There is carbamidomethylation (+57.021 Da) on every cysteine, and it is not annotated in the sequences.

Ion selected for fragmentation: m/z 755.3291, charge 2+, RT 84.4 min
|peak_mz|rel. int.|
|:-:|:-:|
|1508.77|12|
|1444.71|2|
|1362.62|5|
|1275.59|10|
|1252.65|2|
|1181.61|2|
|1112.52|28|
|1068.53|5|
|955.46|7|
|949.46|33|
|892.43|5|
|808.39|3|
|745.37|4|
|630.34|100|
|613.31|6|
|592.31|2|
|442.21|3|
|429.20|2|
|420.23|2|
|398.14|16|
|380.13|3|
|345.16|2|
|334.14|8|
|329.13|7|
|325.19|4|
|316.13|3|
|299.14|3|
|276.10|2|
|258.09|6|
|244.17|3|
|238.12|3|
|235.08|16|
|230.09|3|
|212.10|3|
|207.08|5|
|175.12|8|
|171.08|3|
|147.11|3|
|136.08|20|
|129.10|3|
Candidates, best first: {"M[Oxidation]SYYGFDPNLMR": "confident, 99%"}
PTMs: oxidation on M1 | Formula: C67H96N16O20S2 | Explained intensity: 77%
Labelled peaks:
ion	m/z
Imm-Y	136.08
b_2-CH4SO	171.08
y_1	175.12
a_2	207.08
internal-PN	212.10
b_2	235.08
internal-PNL	325.19
b_3-CH4SO	334.14
b_3-H2O	380.13
b_3	398.14
y_5-NH3	613.31
y_5	630.34
y_6	745.37
y_7	892.43
y_8	949.46
y_9	1112.52
y_10	1275.59
y_11	1362.62

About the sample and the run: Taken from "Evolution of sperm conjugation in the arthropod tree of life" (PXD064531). Proteolysis: trypsin. The peptides were measured on Orbitrap Fusion Lumos.